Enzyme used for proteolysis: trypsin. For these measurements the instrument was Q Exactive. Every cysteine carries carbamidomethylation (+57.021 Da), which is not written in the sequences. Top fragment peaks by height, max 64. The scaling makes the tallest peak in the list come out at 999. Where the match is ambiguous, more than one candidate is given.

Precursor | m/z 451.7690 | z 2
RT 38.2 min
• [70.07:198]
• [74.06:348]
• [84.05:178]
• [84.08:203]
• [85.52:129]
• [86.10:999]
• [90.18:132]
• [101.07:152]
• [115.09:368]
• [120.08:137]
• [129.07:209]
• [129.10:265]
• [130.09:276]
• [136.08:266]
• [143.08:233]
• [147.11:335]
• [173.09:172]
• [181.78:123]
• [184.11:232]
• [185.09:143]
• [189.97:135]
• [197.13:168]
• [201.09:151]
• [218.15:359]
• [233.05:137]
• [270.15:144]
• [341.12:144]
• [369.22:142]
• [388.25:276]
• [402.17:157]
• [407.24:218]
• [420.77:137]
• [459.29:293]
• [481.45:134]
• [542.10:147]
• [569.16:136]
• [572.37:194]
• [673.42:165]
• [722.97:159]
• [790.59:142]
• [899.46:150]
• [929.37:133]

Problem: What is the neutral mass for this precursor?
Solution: Subtract 1.00728 from the m/z and multiply the result by 2: 901.523 Da.

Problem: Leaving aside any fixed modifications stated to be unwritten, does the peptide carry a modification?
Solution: No.

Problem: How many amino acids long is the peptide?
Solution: It has 10 residues.

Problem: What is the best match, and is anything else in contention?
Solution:
1. AGTTLAGLAK (confidence 0.99)

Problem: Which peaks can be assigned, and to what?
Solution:
  74.06 imm(T)
  84.08 imm(K-NH3)
  86.10 imm(L/I)
  101.07 a2
  129.07 b2
  129.10 y1-H2O
  130.09 y1-NH3
  147.11 y1
  218.15 y2
  388.25 y4
  407.24 y9-H2O++
  459.29 y5
  572.37 y6
  673.42 y7

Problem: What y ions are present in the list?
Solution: y1, y2, y4, y5, y6 and y7.

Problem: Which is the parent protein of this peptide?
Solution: Acetyl-CoA acyltransferase 1 (ACAA1, A0A671VMM4), residues 248 to 257.